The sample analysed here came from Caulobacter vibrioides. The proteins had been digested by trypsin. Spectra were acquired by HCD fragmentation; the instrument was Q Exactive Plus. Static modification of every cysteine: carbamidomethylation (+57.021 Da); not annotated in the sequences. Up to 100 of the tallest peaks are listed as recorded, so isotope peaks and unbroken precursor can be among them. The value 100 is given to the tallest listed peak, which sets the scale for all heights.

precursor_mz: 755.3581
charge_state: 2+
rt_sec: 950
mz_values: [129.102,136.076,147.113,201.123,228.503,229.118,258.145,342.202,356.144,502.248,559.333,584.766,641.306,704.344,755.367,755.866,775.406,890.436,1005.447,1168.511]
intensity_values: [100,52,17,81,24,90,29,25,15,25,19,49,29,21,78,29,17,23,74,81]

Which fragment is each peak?
129.102 (y(1)-H2O), 136.076 (Imm-Y), 147.113 (y(1)), 201.123 (a(2)), 229.118 (b(2)), 258.145 (y(3)-NH3), 342.202 (b(3)), 559.333 (y(6)), 584.766 (y(11)^2+), 641.306 (y(12)^2+), 755.367 (p^2+), 755.866 (p^2+ isotope), 775.406 (y(8)), 890.436 (y(9)), 1005.447 (y(10)), 1168.511 (y(11))

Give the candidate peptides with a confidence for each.
EVLYDDTDARGGAK, fairly high